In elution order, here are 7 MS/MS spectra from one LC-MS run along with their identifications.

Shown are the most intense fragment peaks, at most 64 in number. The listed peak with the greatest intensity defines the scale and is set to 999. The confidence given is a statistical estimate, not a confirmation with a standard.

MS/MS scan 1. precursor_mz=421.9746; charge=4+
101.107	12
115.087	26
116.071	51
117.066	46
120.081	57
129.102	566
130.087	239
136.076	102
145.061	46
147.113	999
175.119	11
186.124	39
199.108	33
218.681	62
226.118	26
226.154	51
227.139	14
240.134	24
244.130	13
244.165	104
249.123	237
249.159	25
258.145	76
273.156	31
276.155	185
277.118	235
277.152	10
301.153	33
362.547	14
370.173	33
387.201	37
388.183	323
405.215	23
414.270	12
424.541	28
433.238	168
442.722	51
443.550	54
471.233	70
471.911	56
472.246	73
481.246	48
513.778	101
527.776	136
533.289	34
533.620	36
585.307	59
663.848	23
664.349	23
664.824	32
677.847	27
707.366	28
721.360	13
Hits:
#1 SGKDPDRFRPDGLPK [99%]
PTMs: none
Elemental formula: C73H117N23O23
Calculated monoisotopic mass: 1683.8693 Da
Precursor mass error: +0.0 ppm
Intensity explained: 63%
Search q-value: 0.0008
Peak assignments:
mz,ion
147.113,y1
244.165,y2
414.270,y4
362.547,y9^3
433.238,y11^3
533.289,y14^3
145.061,b2
273.156,b3
388.183,b4
424.541,b11^3
664.824,b12^2
443.550,b12^3
721.360,b13^2
481.246,b13^3
129.102,y1-18
130.087,y1-17
226.154,y2-18
227.139,y2-17
370.173,b4-18
117.066,a2
186.124,int. GK
244.130,int. KD
301.153,int. GKD
101.107,Imm-K
120.081,Imm-F
533.620,y14^3 13C

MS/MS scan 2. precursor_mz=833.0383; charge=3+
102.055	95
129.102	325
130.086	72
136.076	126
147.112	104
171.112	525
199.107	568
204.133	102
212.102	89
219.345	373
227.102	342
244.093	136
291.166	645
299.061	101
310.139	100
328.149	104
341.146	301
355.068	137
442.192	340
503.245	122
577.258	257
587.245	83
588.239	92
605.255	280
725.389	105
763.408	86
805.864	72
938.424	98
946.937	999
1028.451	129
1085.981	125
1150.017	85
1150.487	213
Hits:
#1 TPENYPNAGLTENYC(cam)RNPDSGK [90%]
PTMs: carbamidomethylation on C15
Elemental formula: C104H157N31O39S
Calculated monoisotopic mass: 2496.0976 Da
Precursor mass error: -1.8 ppm
Intensity explained: 82%
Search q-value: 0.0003
Peak assignments:
mz,ion
147.112,y1
204.133,y2
291.166,y3
503.245,y5
805.864,y14^2
946.937,y17^2
1028.451,y18^2
199.107,b2
328.149,b3
442.192,b4
605.255,b5
129.102,y1-18
130.086,y1-17
938.424,y17-17^2
310.139,b3-18
587.245,b5-18
171.112,a2
577.258,a5
212.102,int. PN
227.102,int. PE
244.093,int. EN
341.146,int. PEN
102.055,Imm-E
136.076,Imm-Y

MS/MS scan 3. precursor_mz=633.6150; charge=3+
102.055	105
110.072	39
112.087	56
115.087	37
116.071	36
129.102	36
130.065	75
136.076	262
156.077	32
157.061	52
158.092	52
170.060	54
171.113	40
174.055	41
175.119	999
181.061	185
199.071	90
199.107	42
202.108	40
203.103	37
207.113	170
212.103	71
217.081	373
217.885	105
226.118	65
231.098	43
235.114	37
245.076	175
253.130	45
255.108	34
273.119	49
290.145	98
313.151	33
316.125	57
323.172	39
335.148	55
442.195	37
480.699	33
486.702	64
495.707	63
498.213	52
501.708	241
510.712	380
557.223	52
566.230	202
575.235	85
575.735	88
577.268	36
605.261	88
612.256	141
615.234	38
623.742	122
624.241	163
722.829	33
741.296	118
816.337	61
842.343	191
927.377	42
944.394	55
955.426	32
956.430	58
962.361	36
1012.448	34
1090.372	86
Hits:
#1 TPENYPNAGLTENYC(cam)R [99%]
PTMs: carbamidomethylation on C15
Elemental formula: C80H119N23O29S
Calculated monoisotopic mass: 1897.8265 Da
Precursor mass error: -1.7 ppm
Intensity explained: 39%
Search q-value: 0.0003
Peak assignments:
mz,ion
175.119,y1
335.148,y2
498.213,y3
612.256,y4
741.296,y5
842.343,y6
955.426,y7
1012.448,y8
199.107,b2
442.195,b4
605.261,b5
816.337,b7
944.394,b9
158.092,y1-17
927.377,b9-17
171.113,a2
102.055,Imm-E
112.087,Imm-R-17
136.076,Imm-Y

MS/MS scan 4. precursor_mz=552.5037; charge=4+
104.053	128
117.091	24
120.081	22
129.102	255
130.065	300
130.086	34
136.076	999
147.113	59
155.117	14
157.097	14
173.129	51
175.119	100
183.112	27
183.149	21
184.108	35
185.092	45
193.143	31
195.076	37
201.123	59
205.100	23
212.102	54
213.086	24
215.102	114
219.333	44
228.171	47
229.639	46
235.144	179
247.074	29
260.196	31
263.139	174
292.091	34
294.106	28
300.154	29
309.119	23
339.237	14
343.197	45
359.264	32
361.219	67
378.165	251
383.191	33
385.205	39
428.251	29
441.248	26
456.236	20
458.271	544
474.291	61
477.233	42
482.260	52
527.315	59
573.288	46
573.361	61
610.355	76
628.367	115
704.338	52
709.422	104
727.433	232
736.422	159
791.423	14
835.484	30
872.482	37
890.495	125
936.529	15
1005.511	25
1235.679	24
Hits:
#1 NPDAEIRPWC(cam)YTMDPSVR [90%]
PTMs: carbamidomethylation on C10
Elemental formula: C95H143N27O30S2
Calculated monoisotopic mass: 2205.9936 Da
Precursor mass error: -3.6 ppm
Intensity explained: 38%
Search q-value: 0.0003
Peak assignments:
mz,ion
175.119,y1
361.219,y3
458.271,y4
229.639,y4^2
704.338,y6
212.102,b2
441.248,y4-17
195.076,b2-17
309.119,b3-18
184.108,a2
104.053,Imm-M
136.076,Imm-Y

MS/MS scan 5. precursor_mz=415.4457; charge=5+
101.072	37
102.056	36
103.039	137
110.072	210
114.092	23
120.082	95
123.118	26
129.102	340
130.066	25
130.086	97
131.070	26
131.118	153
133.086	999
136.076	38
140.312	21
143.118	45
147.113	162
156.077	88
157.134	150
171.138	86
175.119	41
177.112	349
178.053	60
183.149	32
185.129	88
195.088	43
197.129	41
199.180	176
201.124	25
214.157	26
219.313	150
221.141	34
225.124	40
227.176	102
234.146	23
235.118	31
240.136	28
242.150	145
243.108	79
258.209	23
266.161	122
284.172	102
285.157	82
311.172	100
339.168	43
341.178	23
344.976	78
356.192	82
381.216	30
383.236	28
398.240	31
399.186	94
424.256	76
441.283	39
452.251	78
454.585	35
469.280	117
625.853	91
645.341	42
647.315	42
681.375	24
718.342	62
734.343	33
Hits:
#1 ILANGLLQLGHGLKDFVHK [90%]
PTMs: none
Elemental formula: C96H157N27O24
Calculated monoisotopic mass: 2072.1895 Da
Precursor mass error: +1.3 ppm
Intensity explained: 37%
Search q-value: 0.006
Peak assignments:
mz,ion
147.113,y1
284.172,y2
383.236,y3
645.341,y5
625.853,y11^2
227.176,b2
469.280,b5
129.102,y1-18
130.086,y1-17
266.161,y2-18
681.375,y12-17^2
452.251,b5-17
199.180,a2
441.283,a5
243.108,int. ANG
285.157,int. NGL
356.192,int. LANG
398.240,int. NGLL
101.072,Imm-Q
110.072,Imm-H
120.082,Imm-F

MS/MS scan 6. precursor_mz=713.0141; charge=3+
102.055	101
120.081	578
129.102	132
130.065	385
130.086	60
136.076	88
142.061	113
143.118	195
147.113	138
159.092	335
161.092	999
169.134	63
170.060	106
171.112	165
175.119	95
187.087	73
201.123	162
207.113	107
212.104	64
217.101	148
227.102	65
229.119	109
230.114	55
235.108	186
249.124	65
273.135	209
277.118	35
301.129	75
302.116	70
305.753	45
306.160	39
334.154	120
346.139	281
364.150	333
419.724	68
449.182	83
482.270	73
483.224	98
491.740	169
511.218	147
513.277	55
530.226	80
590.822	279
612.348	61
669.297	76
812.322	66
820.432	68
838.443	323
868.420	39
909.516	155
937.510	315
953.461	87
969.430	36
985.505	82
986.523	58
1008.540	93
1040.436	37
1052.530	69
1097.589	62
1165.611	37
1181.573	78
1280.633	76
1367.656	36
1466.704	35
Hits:
#1 FSEFWDLDPEVRPTSAVAA [90%]
PTMs: none
Elemental formula: C98H141N23O31
Calculated monoisotopic mass: 2136.0164 Da
Precursor mass error: +1.9 ppm
Intensity explained: 41%
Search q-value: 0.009
Peak assignments:
mz,ion
161.092,y2
1097.589,y11
235.108,b2
364.150,b3
511.218,b4
812.322,b6
1040.436,b8
346.139,b3-18
207.113,a2
483.224,a4
449.182,int. FWD
482.270,int. PEVR
530.226,int. WDLD
102.055,Imm-E
120.081,Imm-F
159.092,Imm-W

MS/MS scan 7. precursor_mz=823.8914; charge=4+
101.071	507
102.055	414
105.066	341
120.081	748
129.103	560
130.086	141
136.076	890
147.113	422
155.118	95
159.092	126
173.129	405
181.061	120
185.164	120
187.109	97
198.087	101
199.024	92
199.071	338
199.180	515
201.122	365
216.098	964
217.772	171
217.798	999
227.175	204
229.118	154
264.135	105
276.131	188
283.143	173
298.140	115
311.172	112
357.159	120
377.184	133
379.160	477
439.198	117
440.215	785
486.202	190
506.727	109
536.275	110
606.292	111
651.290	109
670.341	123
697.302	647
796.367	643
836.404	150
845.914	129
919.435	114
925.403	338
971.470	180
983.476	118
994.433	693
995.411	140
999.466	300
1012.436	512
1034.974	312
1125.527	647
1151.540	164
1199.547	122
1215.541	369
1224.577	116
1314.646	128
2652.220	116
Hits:
#1 (pyro)-QAKEPC(cam)VESLVSQYFQTVTDYGKDLM(ox)EK [99%]
PTMs: cyclisation to pyroglutamate on the N-terminus, carbamidomethylation on C6 and oxidation on M26
Elemental formula: C144H222N34O50S2
Calculated monoisotopic mass: 3291.5315 Da
Precursor mass error: +1.5 ppm
Intensity explained: 74%
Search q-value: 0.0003
Peak assignments:
mz,ion
147.113,y1
536.275,y4
651.290,y5
836.404,y7
999.466,y8
1215.541,y10
1314.646,y11
845.914,y14^2
1034.974,y17^2
919.435,y23^3
311.172,b3
440.215,b4
697.302,b6
796.367,b7
925.403,b8
1012.436,b9
506.727,b9^2
1125.527,b10
1224.577,b11
129.103,y1-18
130.086,y1-17
994.433,b9-18
995.411,b9-17
173.129,int. SL-28
187.109,int. VS
198.087,int. SQ-18
201.122,int. SL
216.098,int. SQ
229.118,int. VE
357.159,int. PC(cam)V
377.184,int. FQT
379.160,int. SQY
439.198,int. QYF
486.202,int. EPC(cam)V
101.071,Imm-Q
102.055,Imm-E
120.081,Imm-F
136.076,Imm-Y

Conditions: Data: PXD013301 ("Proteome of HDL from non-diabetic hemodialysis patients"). Species: Homo sapiens. Recorded for this sample: material: HDL from plasma; clinical group: hemodialysis, non-diabetic. Proteins were subjected to digestion with trypsin. Tandem mass spectra were obtained on Q Exactive.